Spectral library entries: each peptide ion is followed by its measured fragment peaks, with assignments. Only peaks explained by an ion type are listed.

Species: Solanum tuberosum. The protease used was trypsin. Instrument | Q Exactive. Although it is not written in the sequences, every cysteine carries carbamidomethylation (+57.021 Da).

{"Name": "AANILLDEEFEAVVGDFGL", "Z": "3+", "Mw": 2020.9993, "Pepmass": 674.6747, "ions": [[189.123, 13, "y2"], [257.124, 36, "b3"], [272.123, 23, "internal-VGD"], [277.117, 11, "internal-EF"], [320.123, 10, "internal-GDF"], [336.190, 18, "y3"], [342.212, 30, "a4"], [348.154, 12, "internal-FEA"], [370.207, 47, "b4"], [374.118, 13, "internal-DEE"], [377.144, 13, "internal-GDFG"], [412.254, 8, "internal-ANIL"], [447.222, 9, "internal-FEAV"], [455.295, 20, "a5"], [466.264, 25, "b5-NH3"], [483.291, 53, "b5"], [490.229, 8, "y5-H2O"], [521.187, 10, "internal-DEEF"], [579.348, 30, "b6-NH3"], [589.296, 14, "y6-H2O"], [596.376, 44, "b6"], [607.308, 32, "y6"], [711.401, 15, "b7"], [823.417, 26, "b8-NH3"], [840.436, 25, "b8"], [952.462, 37, "b9-NH3"], [969.487, 100, "b9"], [1116.549, 71, "b10"], [1245.597, 80, "b11"], [1316.635, 83, "b12"]]}
Certainty: 0.99

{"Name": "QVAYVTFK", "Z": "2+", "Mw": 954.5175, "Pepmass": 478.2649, "ions": [[72.081, 2, "Imm-V"], [84.081, 2, "Imm-K-NH3"], [101.071, 1, "a1"], [120.080, 4, "Imm-F"], [129.102, 5, "y1-H2O"], [130.086, 4, "y1-NH3"], [136.075, 13, "Imm-Y"], [147.112, 9, "y1"], [183.112, 18, "internal-VT-H2O"], [200.138, 12, "a2"], [201.122, 1, "internal-VT"], [207.112, 8, "internal-AY-CO"], [210.123, 5, "b2-H2O"], [211.107, 3, "b2-NH3"], [221.127, 3, "internal-TF-CO"], [228.133, 3, "b2"], [235.106, 6, "internal-AY"], [235.142, 2, "internal-YV-CO"], [249.122, 1, "internal-TF"], [263.138, 2, "internal-YV"], [276.169, 3, "y2-H2O"], [281.159, 5, "b3-H2O"], [282.140, 2, "b3-NH3"], [294.180, 19, "y2"], [329.182, 1, "y5++"], [334.174, 5, "internal-VAY"], [346.174, 3, "internal-YVT-H2O"], [364.184, 3, "internal-YVT"], [395.227, 38, "y3"], [435.221, 6, "internal-AYVT"], [444.222, 17, "b4-H2O"], [469.259, 53, "precursor-H2O++"], [476.285, 5, "y4-H2O"], [494.295, 45, "y4"], [543.290, 17, "b5-H2O"], [644.336, 11, "b6-H2O"], [657.357, 44, "y5"], [728.394, 100, "y6"]]}
Certainty: 0.99

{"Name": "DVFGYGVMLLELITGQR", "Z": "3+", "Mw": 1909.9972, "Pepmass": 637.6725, "ions": [[136.075, 1, "Imm-Y"], [175.118, 2, "y1"], [187.107, 11, "a2"], [199.180, 4, "internal-LL-CO"], [215.102, 4, "b2"], [215.138, 2, "internal-IT"], [227.175, 1, "internal-LL"], [243.133, 3, "internal-LE"], [278.113, 1, "internal-GYG"], [288.137, 1, "internal-GVM"], [343.171, 1, "y3-NH3"], [356.216, 1, "internal-LLE"], [360.198, 15, "y3"], [377.182, 2, "internal-GYGV"], [444.219, 2, "y4-NH3"], [461.245, 45, "y4"], [574.329, 67, "y5"], [687.413, 70, "y6"], [738.344, 14, "b7"], [816.456, 100, "y7"], [929.541, 88, "y8"], [982.466, 17, "b9"], [1042.623, 47, "y9"], [1173.666, 79, "y10"]]}
Certainty: 0.99

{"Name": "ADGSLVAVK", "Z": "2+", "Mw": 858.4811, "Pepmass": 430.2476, "ions": [[72.081, 3, "Imm-V"], [84.081, 5, "Imm-K-NH3"], [86.097, 15, "Imm-L/I"], [129.102, 8, "y1-H2O"], [130.086, 4, "y1-NH3"], [143.118, 2, "internal-VA-CO"], [147.112, 11, "y1"], [159.076, 15, "a2"], [171.112, 4, "internal-VA"], [173.055, 1, "internal-DG"], [185.164, 3, "internal-LV-CO"], [187.071, 16, "b2"], [201.122, 1, "internal-SL"], [213.159, 2, "internal-LV"], [240.134, 5, "internal-GSL-H2O"], [244.093, 2, "b3"], [246.181, 9, "y2"], [258.144, 4, "internal-GSL"], [260.087, 2, "internal-DGS"], [313.113, 4, "b4-H2O"], [317.217, 21, "y3"], [357.213, 6, "internal-GSLV"], [373.171, 3, "internal-DGSL"], [416.284, 20, "y4"], [529.368, 26, "y5"], [616.396, 14, "y6"], [673.422, 100, "y7"], [788.444, 56, "y8"]]}
Certainty: 0.99